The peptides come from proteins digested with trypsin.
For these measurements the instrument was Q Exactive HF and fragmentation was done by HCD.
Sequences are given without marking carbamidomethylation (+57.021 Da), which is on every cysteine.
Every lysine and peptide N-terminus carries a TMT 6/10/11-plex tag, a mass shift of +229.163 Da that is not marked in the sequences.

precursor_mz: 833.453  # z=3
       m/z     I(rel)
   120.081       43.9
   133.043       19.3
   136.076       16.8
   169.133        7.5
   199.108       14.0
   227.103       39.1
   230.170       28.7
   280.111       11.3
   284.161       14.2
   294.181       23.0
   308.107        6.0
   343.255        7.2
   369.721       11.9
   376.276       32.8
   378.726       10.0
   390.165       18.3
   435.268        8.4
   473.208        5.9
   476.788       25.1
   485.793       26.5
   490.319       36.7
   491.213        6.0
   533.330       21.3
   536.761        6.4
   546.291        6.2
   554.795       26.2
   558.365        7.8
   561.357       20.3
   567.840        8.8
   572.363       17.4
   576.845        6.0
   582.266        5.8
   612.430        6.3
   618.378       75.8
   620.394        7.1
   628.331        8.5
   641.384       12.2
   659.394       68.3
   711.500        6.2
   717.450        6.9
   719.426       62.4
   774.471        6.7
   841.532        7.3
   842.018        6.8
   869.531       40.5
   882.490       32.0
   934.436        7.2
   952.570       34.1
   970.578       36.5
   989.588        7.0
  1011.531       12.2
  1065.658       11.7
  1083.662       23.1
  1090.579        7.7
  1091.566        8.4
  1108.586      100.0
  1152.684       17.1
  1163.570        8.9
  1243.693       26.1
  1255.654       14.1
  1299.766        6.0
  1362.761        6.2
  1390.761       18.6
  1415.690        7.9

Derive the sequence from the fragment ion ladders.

With m/z 833.453 and charge 3+, the precursor has a neutral mass of 2497.337 Da.

y series from the C-terminal end, starting value H2O + H+ (19.018):
y1 376.276: +357.258 = K(+229.16)
y2 490.319: +114.043 = N
y3 561.357: +71.038 = A
y4 618.378: +57.021 = G
y5 719.426: +101.048 = T
y6 882.490: +163.064 = Y
y7 1011.531: +129.041 = E
y8 1108.586: +97.055 = P
y9 1255.654: +147.068 = F
y10 1415.690: +160.036 = C(+57.02)
From the last y ion to the intact peptide (MH+): 1082.65 = an open gap

b ladder from the N-terminus, baseline proton = 1.007:
b1 343.255: +342.248 = L/I with the terminal +229.16
b3 572.363: +229.108 = a gap, perhaps Q + T
b4 659.394: +87.031 = S
b6 869.531: +210.137 = a gap, perhaps L/I + P
b7 970.578: +101.047 = T
b8 1083.662: +113.084 = L/I
b9 1243.693: +160.031 = C(+57.02)
b10 1390.761: +147.068 = F

From these steps alone: L[229.108 Da]S[210.137 Da]TLCFPEYTGANK. Read L as L or I.

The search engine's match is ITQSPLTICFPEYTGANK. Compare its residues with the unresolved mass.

The gap of 229.108 is TQ, calculated 229.106.
The gap of 210.137 is PL, calculated 210.137.
The peptide's calculated mass is 2497.329 Da.

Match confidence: almost certain
Assignments: 376.276 (y1); 490.319 (y2); 561.357 (y3); 618.378 (y4); 719.426 (y5); 882.490 (y6); 1011.531 (y7); 1108.586 (y8); 554.795 (y8(2+)); 1255.654 (y9); 628.331 (y9(2+)); 1415.690 (y10); 343.255 (b1); 572.363 (b3); 659.394 (b4); 869.531 (b6); 970.578 (b7); 1083.662 (b8); 1243.693 (b9); 1390.761 (b10); 1090.579 (y8-18); 1091.566 (y8-17); 641.384 (b4-18); 952.570 (b7-18); 1065.658 (b8-18); 841.532 (a6); 1362.761 (a10); 199.108 (internal PE-28); 227.103 (internal PE); 280.111 (internal CF-28); 308.107 (internal CF); 390.165 (internal PEY); 491.213 (internal PEYT); 120.081 (immonium F); 133.043 (immonium C(cam)); 136.076 (immonium Y); 230.170 (tag ion)